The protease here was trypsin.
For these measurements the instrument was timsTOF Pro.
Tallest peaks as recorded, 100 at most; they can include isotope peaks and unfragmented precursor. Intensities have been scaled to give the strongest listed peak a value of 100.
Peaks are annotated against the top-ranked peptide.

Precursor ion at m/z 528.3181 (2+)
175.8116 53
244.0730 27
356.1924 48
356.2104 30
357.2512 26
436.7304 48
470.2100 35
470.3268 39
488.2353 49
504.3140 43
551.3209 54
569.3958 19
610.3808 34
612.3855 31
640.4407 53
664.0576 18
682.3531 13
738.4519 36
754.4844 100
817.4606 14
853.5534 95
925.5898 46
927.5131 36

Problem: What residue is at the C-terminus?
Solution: K, lysine.

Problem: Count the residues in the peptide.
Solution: 10 residues in total.

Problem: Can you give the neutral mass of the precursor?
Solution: The m/z less the proton mass (1.00728), all multiplied by 2, is 1054.622 Da.

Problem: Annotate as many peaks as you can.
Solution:
y3 +LPK	357.2512
y6 +AVL	640.4407
y7 +N	754.4844
y8 +V	853.5534
b5-NH3	470.2100
internal-AVNA	356.1924

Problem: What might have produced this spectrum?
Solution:
  MAVNAVLLPK - 0.99

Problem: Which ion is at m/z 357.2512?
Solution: m/z 357.2512: y3, the last 3 residues (LPK), charge 1+.